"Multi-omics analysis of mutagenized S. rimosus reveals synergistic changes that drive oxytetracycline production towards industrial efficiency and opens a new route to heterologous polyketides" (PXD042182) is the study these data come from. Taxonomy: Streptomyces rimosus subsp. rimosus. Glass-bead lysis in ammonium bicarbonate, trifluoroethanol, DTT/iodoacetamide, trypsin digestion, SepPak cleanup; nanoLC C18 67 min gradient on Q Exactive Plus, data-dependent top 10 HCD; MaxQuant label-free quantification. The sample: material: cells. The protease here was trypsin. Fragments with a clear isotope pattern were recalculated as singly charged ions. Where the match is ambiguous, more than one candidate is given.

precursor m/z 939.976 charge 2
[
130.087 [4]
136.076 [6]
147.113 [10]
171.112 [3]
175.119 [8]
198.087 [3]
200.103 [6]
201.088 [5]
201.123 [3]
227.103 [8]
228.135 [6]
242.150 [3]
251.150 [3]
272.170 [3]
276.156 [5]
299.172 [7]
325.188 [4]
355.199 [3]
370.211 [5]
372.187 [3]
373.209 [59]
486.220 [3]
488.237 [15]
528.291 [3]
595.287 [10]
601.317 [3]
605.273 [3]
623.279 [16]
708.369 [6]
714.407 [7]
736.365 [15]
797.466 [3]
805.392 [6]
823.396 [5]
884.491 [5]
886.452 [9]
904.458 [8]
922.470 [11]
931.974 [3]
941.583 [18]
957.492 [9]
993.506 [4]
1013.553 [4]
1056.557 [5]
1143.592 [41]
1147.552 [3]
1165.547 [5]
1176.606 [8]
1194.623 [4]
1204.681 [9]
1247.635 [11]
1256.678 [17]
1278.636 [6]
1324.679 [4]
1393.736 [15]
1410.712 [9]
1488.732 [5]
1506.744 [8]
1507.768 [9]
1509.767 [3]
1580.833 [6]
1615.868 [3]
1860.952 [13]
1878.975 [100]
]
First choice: EAVDAHLSVAGDLIDPEK (99%)
Intensity explained: 56%
Backbone bonds with an ion: 13 of 17
From protein: Acyl-CoA dehydrogenase (mmgC9, A0ABY3YX44)
Location: 436-453
Neutral mass: 1877.937 Da
Residues whose order the peaks leave open: E1-A2, V3-A5, G11-D12
Peak labels:
[
130.087 [4] <y1-NH3>
136.076 [6] <unknown>
147.113 [10] <y1>
171.112 [3] <int(AV)>
175.119 [8] <unknown>
198.087 [3] <unknown>
200.103 [6] <unknown>
201.088 [5] <b2>
201.123 [3] <int(LS)>
227.103 [8] <int(PE)>
228.135 [6] <int(VAG)>
242.150 [3] <unknown>
251.150 [3] <int(HL)>
272.170 [3] <unknown>
276.156 [5] <y2>
299.172 [7] <unknown>
325.188 [4] <unknown>
355.199 [3] <y3-H2O>
370.211 [5] <unknown>
372.187 [3] <unknown>
373.209 [59] <y3>
486.220 [3] <b5>
488.237 [15] <y4>
528.291 [3] <unknown>
595.287 [10] <a6>
601.317 [3] <y5>
605.273 [3] <b6-H2O>
623.279 [16] <b6>
708.369 [6] <a7>
714.407 [7] <y6>
736.365 [15] <b7>
797.466 [3] <unknown>
805.392 [6] <b8-H2O>
823.396 [5] <b8>
884.491 [5] <unknown>
886.452 [9] <y8>
904.458 [8] <b9-H2O>
922.470 [11] <b9>
931.974 [3] <unknown>
941.583 [18] <unknown>
957.492 [9] <y9>
993.506 [4] <b10>
1013.553 [4] <unknown>
1056.557 [5] <y10>
1143.592 [41] <y11>
1147.552 [3] <unknown>
1165.547 [5] <b12>
1176.606 [8] <unknown>
1194.623 [4] <unknown>
1204.681 [9] <unknown>
1247.635 [11] <unknown>
1256.678 [17] <y12>
1278.636 [6] <b13>
1324.679 [4] <unknown>
1393.736 [15] <y13>
1410.712 [9] <unknown>
1488.732 [5] <b15-H2O>
1506.744 [8] <b15>
1507.768 [9] <unknown>
1509.767 [3] <unknown>
1580.833 [6] <unknown>
1615.868 [3] <unknown>
1860.952 [13] <unknown>
1878.975 [100] <unknown>
]